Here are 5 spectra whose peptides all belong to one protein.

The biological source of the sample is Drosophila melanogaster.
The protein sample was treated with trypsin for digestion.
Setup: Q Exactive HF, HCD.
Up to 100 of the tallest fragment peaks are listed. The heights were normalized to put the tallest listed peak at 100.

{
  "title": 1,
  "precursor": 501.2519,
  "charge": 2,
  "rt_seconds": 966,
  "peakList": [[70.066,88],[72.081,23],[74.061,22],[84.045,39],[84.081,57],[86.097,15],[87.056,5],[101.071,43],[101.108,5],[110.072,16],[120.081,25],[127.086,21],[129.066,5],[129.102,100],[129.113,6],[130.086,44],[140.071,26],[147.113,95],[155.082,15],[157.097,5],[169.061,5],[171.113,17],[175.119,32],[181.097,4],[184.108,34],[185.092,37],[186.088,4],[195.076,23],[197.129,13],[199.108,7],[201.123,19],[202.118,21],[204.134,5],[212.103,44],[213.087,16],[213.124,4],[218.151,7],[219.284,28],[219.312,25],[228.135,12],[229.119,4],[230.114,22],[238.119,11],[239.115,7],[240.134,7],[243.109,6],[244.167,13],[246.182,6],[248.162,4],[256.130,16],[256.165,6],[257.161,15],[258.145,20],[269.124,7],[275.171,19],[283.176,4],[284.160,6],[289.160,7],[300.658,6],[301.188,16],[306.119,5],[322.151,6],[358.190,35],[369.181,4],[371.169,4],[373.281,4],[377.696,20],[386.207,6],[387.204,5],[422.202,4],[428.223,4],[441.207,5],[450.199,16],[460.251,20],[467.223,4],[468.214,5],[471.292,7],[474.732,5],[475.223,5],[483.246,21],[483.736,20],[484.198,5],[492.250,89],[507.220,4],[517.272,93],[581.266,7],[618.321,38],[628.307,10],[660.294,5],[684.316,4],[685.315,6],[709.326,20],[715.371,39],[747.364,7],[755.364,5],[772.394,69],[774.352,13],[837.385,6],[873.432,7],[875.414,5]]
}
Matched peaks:
imm. P	70.066
imm. T	74.061
imm. Q-NH3	84.045
imm. K-NH3	84.081
a1	101.071
imm. K	101.108
int GP-CO	127.086
y1-H2O	129.102
y1-NH3	130.086
y1	147.113
int GP	155.082
int PT-CO	171.113
int PT-H2O	181.097
int GQ	186.088
int PT	199.108
a2	202.118
b2-H2O	212.103
b2-NH3	213.087
b2	230.114
int TGP-H2O	238.119
int GGQ	243.109
int TGP	256.130
y2-H2O	257.161
y2-NH3	258.145
b3-H2O	269.124
y2	275.171
y6-H2O^2	300.658
y7^2	358.190
int GGQQ	371.169
y8-H2O^2	377.696
y3-NH3	386.207
y9-H2O^2	428.223
int PTGGQ	441.207
y4	460.251
b5-H2O	467.223
b5-NH3	468.214
prec-H2O^2	492.250
y5	517.272
b7-H2O	581.266
y6	618.321
b8-H2O	709.326
y7	715.371
y8-NH3	755.364
y8	772.394
b9-H2O	837.385
Likeliest peptide: QTGPTGGQQK - probable

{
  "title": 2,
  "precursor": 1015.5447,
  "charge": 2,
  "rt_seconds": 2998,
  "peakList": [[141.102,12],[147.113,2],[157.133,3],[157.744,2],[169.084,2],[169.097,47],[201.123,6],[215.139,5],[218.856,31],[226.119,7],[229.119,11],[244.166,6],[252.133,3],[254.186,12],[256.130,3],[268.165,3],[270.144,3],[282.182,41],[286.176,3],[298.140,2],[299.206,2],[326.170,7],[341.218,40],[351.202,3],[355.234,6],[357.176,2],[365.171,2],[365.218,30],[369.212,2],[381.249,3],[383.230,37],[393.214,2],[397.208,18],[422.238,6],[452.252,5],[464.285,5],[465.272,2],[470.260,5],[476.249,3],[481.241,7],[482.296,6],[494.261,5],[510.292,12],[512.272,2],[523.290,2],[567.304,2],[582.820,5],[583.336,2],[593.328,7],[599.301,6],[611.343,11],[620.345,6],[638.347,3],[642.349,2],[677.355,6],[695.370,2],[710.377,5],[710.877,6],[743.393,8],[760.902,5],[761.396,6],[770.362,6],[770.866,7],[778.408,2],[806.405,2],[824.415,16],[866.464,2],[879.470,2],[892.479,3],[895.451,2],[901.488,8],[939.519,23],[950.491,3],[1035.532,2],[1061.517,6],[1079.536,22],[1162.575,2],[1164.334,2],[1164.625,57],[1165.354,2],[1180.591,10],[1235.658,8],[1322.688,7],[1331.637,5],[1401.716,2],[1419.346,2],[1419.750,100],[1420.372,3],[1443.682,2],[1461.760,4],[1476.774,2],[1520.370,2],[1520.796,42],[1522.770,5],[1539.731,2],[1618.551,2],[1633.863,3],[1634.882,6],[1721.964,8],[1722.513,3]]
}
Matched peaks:
int PA-CO	141.102
y1	147.113
int PA	169.097
a2	201.123
int IT	215.139
int PQ	226.119
b2	229.119
y2	244.166
int PSA	256.130
int AIT-H2O	268.165
int PAI	282.182
int AIT	286.176
int EPA	298.140
b3	326.170
y3	341.218
int TPSA	357.176
a4	369.212
int PAIT	383.230
b4	397.208
int PQPV	422.238
y4-H2O	452.252
y4	470.260
int PSAPQ	481.241
a5	482.296
b5	510.292
y5-H2O	523.290
y11^2	582.820
b6-H2O	593.328
int PVTTAE	599.301
b6	611.343
y6	642.349
y14^2	710.377
y14^2 isotope	710.877
y7	743.393
y15^2	760.902
b9	866.464
y18-H2O^2	892.479
y18^2	901.488
y9	939.519
y11	1164.625
y12	1235.658
y13	1322.688
y14	1419.750
y15	1520.796
Likeliest peptide: VEPAITPSAPQPVTTAEPPK - confident

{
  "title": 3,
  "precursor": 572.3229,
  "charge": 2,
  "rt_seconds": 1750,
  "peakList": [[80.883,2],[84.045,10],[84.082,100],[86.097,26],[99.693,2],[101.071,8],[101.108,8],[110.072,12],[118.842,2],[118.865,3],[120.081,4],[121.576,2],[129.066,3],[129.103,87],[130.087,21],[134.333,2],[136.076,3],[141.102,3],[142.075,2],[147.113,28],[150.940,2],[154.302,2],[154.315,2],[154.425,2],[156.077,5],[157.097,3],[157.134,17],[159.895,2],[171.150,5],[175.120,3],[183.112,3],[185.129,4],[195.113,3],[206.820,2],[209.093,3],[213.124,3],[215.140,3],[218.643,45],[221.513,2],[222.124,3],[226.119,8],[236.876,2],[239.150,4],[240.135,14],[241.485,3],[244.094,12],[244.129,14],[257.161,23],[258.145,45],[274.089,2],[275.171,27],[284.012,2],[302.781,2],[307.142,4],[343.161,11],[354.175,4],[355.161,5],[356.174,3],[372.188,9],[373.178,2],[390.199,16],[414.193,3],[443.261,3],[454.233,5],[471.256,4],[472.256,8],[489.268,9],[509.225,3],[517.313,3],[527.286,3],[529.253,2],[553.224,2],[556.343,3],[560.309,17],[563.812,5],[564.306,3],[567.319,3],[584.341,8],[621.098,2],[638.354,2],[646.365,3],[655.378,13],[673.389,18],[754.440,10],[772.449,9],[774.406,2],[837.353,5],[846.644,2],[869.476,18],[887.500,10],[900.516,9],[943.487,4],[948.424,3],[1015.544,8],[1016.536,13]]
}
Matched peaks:
imm. Q-NH3	84.045
imm. K-NH3	84.082
imm. L/I	86.097
imm. Q	101.071
a1	101.108
y1-H2O	129.103
y1-NH3	130.087
y1	147.113
int LA-CO	157.134
int LA	185.129
b2-H2O	226.119
int DQ	244.094
b2	244.129
y2-H2O	257.161
y2-NH3	258.145
y2	275.171
int DQV	343.161
b3-H2O	354.175
b3-NH3	355.161
b3	372.188
y3	390.199
a4	443.261
b4-NH3	454.233
b4	471.256
y4	489.268
a5	556.343
y5	560.309
prec-NH3^2	563.812
b5-NH3	567.319
b5	584.341
b6-NH3	638.354
b6	655.378
y6	673.389
b7	754.440
y7	772.449
b8	869.476
y8	900.516
y9	1015.544
Likeliest peptide: KDQVLAVDQK - confident

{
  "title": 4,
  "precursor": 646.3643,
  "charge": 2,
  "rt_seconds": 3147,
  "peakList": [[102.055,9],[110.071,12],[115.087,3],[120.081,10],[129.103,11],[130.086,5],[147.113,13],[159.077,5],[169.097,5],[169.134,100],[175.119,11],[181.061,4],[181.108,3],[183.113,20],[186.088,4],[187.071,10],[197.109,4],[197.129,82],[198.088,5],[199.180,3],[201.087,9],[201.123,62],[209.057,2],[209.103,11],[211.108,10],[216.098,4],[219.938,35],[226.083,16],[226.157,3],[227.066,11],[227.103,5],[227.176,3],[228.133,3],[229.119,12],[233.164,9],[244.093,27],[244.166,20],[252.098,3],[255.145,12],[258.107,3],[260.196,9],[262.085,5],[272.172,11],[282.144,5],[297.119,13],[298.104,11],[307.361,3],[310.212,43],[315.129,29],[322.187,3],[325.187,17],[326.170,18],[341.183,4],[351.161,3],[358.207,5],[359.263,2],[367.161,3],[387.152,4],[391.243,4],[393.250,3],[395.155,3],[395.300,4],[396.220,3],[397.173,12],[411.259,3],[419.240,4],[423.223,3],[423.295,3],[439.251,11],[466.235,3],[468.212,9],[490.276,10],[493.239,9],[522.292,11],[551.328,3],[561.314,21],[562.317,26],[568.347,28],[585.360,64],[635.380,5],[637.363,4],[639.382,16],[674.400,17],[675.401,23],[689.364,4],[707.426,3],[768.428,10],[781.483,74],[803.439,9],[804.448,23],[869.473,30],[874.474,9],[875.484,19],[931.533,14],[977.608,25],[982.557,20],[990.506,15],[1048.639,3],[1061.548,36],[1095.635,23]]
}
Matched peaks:
imm. E	102.055
y1-H2O	129.103
y1-NH3	130.086
y1	147.113
a2	216.098
b2-H2O	226.083
b2-NH3	227.066
b2	244.093
y2	260.196
b3-H2O	297.119
b3-NH3	298.104
b3	315.129
int VPE	326.170
y3	359.263
y7^2	391.243
int PVPV	393.250
b4-NH3	395.155
int PVPE	423.223
int PEVI	439.251
b5-H2O	493.239
int PVPEV	522.292
y5	585.360
int PVPEVI	635.380
prec-H2O^2	637.363
b7-H2O	689.364
y7	781.483
y9	977.608
y10	1048.639
Likeliest peptide: QDAPVPVPEVIK - confident

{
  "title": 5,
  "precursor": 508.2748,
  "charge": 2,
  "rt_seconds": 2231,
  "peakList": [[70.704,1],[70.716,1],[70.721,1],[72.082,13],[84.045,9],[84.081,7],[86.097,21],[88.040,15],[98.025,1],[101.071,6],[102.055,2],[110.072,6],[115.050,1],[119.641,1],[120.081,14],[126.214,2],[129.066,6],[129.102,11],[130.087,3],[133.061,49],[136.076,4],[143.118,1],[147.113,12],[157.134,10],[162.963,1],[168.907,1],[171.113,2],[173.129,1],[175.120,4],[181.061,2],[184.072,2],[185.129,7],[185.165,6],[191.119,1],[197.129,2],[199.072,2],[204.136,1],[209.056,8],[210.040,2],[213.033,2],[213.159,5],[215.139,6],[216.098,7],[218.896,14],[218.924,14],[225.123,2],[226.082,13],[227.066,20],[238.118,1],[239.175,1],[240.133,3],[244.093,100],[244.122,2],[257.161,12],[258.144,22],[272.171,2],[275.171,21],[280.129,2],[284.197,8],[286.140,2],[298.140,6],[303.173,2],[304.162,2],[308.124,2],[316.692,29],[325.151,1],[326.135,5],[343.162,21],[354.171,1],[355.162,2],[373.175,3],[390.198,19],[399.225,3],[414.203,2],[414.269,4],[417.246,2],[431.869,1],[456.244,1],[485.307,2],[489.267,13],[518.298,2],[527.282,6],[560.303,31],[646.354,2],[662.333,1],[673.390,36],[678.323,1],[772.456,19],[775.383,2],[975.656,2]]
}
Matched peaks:
imm. V	72.082
imm. Q-NH3	84.045
imm. K-NH3	84.081
imm. L/I	86.097
a1	88.040
imm. Q	101.071
y1-H2O	129.102
y1-NH3	130.087
int AV-CO	143.118
y1	147.113
int LA-CO	157.134
int AV	171.113
int LA	185.129
int VL-CO	185.165
int VL	213.159
a2	216.098
b2-H2O	226.082
b2-NH3	227.066
b2	244.093
y2-H2O	257.161
y2-NH3	258.144
y2	275.171
int VLA	284.197
int AVD	286.140
b3-H2O	325.151
b3-NH3	326.135
b3	343.162
y3-NH3	373.175
y3	390.198
int LAVD	399.225
b4	456.244
y4	489.267
b5	527.282
y5	560.303
y6	673.390
y7	772.456
Likeliest peptide: DQVLAVDQK - confident

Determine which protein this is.
Transcription factor BTF3 (uncNacbeta, Q9VPR2).

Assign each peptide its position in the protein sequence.
KDQVLAVDQK (266-275), DQVLAVDQK (267-275), VEPAITPSAPQPVTTAEPPK (404-423), QDAPVPVPEVIK (523-534), QTGPTGGQQK (747-756).

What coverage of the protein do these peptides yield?
Covered residues: 52/795 (7%).